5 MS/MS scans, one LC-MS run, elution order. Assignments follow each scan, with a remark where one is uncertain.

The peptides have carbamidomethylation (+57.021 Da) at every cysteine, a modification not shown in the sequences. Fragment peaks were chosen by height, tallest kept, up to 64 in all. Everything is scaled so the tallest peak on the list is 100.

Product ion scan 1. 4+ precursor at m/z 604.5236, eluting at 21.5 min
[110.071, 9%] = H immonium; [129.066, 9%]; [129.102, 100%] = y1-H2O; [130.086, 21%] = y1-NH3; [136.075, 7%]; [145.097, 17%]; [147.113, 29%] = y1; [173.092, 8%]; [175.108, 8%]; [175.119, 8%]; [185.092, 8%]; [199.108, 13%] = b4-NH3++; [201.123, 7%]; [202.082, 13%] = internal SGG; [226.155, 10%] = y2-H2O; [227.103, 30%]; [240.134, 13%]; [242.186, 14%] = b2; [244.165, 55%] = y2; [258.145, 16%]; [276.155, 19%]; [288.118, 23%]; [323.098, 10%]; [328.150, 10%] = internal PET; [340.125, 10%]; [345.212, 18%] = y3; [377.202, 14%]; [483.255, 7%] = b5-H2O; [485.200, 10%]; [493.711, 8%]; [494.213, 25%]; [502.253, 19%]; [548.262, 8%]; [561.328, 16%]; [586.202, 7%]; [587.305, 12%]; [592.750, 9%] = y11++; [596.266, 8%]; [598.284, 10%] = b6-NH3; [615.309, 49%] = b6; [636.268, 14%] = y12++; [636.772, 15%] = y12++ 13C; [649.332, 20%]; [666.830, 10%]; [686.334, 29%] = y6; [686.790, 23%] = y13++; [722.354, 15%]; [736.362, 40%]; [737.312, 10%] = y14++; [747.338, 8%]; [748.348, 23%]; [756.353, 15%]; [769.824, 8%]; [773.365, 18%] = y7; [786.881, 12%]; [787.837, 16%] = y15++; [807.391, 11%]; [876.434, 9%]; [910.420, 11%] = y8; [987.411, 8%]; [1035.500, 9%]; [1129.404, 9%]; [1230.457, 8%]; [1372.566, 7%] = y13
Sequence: IKN[Deamidated]GSNPETTTSGGCHSPEDTPK (prob. 95%)
Calculated mass: 2414.0656 Da
Protein's organism: Homo sapiens
Stretches of unproven order: I1-K2, N3-N6, P7-E8, G13-C15, P18-D20

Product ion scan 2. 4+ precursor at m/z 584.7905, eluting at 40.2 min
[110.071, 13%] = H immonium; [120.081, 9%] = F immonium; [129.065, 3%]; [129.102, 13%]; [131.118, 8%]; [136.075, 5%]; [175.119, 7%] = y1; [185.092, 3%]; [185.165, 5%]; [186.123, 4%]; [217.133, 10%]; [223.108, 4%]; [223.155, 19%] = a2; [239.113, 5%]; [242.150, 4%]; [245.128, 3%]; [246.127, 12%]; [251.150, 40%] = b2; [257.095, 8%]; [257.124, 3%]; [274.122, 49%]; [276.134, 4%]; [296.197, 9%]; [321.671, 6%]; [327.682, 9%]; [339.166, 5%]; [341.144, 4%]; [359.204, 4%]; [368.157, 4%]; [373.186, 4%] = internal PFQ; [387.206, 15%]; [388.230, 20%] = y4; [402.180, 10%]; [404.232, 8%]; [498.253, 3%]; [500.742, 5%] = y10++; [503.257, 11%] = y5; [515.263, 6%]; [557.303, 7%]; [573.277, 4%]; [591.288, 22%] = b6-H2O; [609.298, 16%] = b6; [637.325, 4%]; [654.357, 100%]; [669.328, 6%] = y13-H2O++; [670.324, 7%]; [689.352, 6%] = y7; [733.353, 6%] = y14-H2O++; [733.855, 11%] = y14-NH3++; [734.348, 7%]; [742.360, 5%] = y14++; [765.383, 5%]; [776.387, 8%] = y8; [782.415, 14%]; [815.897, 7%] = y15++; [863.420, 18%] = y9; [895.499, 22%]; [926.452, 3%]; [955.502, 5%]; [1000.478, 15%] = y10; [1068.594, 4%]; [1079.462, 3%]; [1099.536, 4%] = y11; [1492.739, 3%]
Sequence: HLPSSSPFQQQVHSSSVN[Deamidated]AAAR (prob. 99%)
Calculated mass: 2335.1305 Da
Protein's organism: Homo sapiens
Stretches of unproven order: H1-L2, P3-S6, S16-V17

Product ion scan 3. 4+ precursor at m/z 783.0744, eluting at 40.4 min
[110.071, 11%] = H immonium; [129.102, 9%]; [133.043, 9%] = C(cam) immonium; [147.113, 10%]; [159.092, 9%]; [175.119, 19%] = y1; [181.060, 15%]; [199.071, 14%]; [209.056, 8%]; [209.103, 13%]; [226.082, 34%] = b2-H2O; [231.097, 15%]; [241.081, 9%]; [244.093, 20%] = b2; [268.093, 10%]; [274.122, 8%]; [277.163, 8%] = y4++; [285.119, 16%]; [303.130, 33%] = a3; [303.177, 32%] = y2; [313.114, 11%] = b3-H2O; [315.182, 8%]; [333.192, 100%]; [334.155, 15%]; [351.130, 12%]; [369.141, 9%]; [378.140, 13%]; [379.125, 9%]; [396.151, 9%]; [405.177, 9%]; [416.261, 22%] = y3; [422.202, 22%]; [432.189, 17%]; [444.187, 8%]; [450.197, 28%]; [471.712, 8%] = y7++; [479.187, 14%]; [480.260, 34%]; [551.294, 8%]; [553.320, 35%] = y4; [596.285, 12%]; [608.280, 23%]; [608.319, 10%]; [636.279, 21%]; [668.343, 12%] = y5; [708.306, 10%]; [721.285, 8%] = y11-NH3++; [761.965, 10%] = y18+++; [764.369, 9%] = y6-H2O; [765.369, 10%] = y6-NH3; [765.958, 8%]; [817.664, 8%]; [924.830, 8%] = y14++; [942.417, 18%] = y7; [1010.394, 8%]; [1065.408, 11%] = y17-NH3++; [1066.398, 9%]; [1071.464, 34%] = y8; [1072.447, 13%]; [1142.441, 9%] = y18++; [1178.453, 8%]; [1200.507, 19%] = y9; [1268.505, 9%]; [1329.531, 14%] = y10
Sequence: ENSTTEIAHQGLDCDEEEECNDHIQR (prob. 90%)
Calculated mass: 3128.2683 Da
Protein's organism: Homo sapiens
Stretches of unproven order: E1-N2, S3-A8, H9-L12, D13-E16, C20-N21

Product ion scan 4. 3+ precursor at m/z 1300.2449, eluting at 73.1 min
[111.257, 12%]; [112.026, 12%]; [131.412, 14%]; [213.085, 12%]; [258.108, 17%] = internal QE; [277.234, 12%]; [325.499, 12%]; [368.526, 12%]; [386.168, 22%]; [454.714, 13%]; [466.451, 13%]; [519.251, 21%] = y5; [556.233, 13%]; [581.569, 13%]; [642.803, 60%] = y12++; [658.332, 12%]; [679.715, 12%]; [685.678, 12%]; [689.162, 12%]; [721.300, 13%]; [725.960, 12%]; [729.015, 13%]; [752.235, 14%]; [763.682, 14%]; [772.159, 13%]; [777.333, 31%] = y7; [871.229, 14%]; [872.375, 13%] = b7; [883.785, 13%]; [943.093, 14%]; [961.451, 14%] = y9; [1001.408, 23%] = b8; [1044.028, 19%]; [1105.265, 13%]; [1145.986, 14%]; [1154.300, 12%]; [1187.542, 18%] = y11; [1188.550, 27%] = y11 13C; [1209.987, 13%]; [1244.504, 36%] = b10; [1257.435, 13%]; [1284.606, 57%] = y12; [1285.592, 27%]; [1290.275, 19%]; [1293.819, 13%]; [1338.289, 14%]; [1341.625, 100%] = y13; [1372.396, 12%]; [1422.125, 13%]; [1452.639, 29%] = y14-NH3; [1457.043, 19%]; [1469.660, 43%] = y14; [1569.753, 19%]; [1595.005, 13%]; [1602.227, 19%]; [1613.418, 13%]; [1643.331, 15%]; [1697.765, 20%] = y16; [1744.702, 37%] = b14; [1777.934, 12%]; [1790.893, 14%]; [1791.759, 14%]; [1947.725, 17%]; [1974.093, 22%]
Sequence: RQEEEEAEGWEELEQQEAEVQGPPEALEETGEGR as its M+1 isotope (prob. 90%)
Calculated mass: 3896.7097 Da
Protein's organism: Homo sapiens
Stretches of unproven order: R1-A7, G9-W10, E11-E14, Q15-A18, E19-V20, P24-E25, A26-L27, T30-R34

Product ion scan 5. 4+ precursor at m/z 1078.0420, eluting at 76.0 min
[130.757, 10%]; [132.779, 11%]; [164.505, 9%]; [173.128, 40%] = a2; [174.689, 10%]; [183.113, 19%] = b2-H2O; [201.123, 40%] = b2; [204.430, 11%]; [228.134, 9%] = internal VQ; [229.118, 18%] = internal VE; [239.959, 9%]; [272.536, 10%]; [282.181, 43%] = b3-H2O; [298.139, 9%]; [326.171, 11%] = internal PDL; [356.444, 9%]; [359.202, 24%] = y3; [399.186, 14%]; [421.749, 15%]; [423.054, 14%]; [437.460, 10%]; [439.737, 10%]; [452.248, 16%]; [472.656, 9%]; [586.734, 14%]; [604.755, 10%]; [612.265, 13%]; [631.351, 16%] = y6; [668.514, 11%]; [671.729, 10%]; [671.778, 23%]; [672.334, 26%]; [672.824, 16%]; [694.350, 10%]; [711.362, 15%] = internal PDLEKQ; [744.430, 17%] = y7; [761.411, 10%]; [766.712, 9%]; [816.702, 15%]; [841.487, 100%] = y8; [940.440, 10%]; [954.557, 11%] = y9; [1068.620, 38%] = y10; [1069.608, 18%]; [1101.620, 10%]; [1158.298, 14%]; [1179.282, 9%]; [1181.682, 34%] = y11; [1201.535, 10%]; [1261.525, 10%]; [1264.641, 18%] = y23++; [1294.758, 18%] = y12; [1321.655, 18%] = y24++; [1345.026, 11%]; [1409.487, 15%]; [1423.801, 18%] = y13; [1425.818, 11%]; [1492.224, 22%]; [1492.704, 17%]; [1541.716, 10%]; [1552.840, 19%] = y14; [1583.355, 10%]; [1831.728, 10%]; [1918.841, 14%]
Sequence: VTVESTPDLEKQPNENGVSVQN[Deamidated]ENFEEIINLPIGSKPSR (prob. 30%) or VTVESTPDLEKQPNEN[Deamidated]GVSVQNENFEEIINLPIGSKPSR (prob. 20%) or VTVESTPDLEKQPNENGVSVQNEN[Deamidated]FEEIINLPIGSKPSR (prob. 20%) or VTVESTPDLEKQPNENGVSVQ[Deamidated]NENFEEIINLPIGSKPSR (prob. 20%)
Localization is not certain.
Protein's organism: Homo sapiens

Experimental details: Sample source (organism): Homo sapiens. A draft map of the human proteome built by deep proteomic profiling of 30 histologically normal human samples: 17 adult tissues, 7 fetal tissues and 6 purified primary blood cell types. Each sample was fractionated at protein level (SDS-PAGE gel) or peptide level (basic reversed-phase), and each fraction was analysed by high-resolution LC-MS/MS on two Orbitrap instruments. Sample conditions: clinical group: histologically normal; time: adult; material: testis; extract: basic reversed-phase peptide fractionation; method: basic reversed-phase fractionation, LTQ Orbitrap Elite; fraction: 11. Proteins were cut into peptides with trypsin. Fragmentation was done with HCD.